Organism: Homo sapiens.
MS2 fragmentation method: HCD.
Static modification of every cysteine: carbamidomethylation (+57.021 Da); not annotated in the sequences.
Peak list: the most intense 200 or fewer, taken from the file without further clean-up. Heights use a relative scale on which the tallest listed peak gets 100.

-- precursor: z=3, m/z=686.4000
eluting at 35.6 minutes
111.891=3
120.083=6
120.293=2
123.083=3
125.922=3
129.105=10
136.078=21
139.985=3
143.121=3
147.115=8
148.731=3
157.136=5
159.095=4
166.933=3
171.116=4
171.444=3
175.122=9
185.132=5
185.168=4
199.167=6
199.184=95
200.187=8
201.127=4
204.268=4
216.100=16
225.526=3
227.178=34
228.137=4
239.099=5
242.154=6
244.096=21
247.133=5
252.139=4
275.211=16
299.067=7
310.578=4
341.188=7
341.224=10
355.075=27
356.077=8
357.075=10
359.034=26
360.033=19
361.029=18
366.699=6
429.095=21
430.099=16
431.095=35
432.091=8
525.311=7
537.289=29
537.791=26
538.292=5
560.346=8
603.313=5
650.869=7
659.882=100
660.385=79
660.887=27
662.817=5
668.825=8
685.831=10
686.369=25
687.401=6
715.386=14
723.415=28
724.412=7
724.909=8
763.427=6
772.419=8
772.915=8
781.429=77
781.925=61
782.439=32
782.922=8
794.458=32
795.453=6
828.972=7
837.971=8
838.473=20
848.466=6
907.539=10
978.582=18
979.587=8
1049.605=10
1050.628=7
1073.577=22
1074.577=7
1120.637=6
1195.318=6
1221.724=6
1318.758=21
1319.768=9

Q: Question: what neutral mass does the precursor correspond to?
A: A neutral mass of 2056.178 Da follows from (m/z − 1.00728) × 3.

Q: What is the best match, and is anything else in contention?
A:
1. LRIINEPTAAAIAYGLDKK	very high, 99%

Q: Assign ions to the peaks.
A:
y13++	659.882
y13++ isotope	660.385
y15++	781.429
y15++ isotope	781.925
y7	794.458
y6	723.415
y13++ 2nd isotope	660.887
Imm-Y	136.078
y13	1318.758
y9	978.582
y2	275.211
y8	907.539
IIN internal	341.224
y10	1049.605
y1-H2O	129.105
y13 isotope	1319.768
y5	560.346
y15-H2O++ isotope	772.915
y15-H2O++	772.419
y9 isotope	979.587
y16++	837.971
y1	147.115
y16-H2O++	828.972
y6 isotope	724.412
PTAA internal	341.188
y10++	525.311

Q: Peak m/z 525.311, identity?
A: That's y10++ at m/z 525.311, in other words the last 10 residues (AAIAYGLDKK), charge 2+.

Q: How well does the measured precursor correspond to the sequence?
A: The theoretical value, m/z 686.3966, yields a relative error of +4.9 ppm.

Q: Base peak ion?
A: m/z 659.882 represents y13++, namely the last 13 residues (PTAAAIAYGLDKK), charge 2+.

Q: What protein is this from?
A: Heat shock-related 70 kDa protein 2 (HSPA2, P54652), residues 171 to 189; the same sequence is also encoded elsewhere (other genes: 1).